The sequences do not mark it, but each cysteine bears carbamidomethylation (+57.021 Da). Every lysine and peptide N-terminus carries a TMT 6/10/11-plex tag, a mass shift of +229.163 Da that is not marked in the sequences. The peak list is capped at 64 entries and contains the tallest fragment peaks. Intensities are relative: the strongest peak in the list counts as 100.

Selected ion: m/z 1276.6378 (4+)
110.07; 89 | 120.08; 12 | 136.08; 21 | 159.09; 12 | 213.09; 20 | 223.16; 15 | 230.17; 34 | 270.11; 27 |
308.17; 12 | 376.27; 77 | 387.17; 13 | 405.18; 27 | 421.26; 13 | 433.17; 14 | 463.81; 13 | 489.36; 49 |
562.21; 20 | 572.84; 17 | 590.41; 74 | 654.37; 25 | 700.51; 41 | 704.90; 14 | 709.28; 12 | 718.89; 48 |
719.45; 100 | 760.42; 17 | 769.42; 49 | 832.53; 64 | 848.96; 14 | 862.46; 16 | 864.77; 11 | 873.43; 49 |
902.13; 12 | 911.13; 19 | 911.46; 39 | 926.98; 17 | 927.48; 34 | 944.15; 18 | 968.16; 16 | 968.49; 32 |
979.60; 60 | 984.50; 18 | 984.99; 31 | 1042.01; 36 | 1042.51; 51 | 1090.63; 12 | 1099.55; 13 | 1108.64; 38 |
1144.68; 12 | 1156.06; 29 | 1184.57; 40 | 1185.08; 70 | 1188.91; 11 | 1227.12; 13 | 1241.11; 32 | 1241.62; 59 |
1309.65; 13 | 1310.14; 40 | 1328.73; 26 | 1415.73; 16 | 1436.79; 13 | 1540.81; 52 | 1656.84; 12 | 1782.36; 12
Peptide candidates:
* LKPESMYETWEDDLDGIHIVAFAEEADPDGYEFLETLK	very high, 99%
PTMs: only the fixed ones; Formula: C224[13C]12H351N46[15N]3O74S; Calculated mass: 5102.5243 Da; Explained intensity: 89%; Backbone bonds with an ion: 25 of 37; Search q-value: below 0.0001; Taxon: Mus musculus; Precursor neutral mass: 5102.522 Da
Labelled peaks:
mz,ion
719.45,y4
110.07,immonium H
376.27,y1
590.41,y3
1185.08,b16²⁺ M+1
832.53,y5
979.60,y6
1241.62,b17²⁺ M+1
1540.81,y11
1042.51,b13²⁺ M+1
489.36,y2
873.43,b18³⁺
769.42,b9²⁺
718.89,b8²⁺
700.51,b2
1310.14,b18²⁺ M+1
1184.57,b16²⁺
911.46,b19³⁺ M+1
1108.64,y7
1042.01,b13²⁺
230.17,cleaved tag
927.48,b11²⁺ M+1
1241.11,b17²⁺
984.99,b12²⁺ M+1
1156.06,b15²⁺
270.11,int(PDG)
1328.73,y9
654.37,b7²⁺
136.08,immonium Y
562.21,int(PDGYE)
213.09,int(DP)
911.13,b19³⁺
944.15,b20³⁺
984.50,b12²⁺
760.42,b9-H2O²⁺
926.98,b11²⁺
572.84,b6²⁺
862.46,b10²⁺
1415.73,b20²⁺
433.17,int(PDGY)
421.26,int(GIHI)
1309.65,b18²⁺
1436.79,b8
463.81,b4²⁺
1782.36,b27²⁺
308.17,int(GIH)
120.08,immonium F
159.09,immonium W
1144.68,b6
709.28,int(PDGYEF)
1090.63,y7-H2O

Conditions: Sample origin: Mus musculus. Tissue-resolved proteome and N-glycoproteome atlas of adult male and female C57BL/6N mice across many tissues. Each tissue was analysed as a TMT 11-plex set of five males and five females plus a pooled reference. The sample: strain: C57BL/6N; sex: male and female mixed in TMT set. Protease used: trypsin. The mass spectrometer used was Orbitrap Exploris 240, with HCD as the fragmentation method.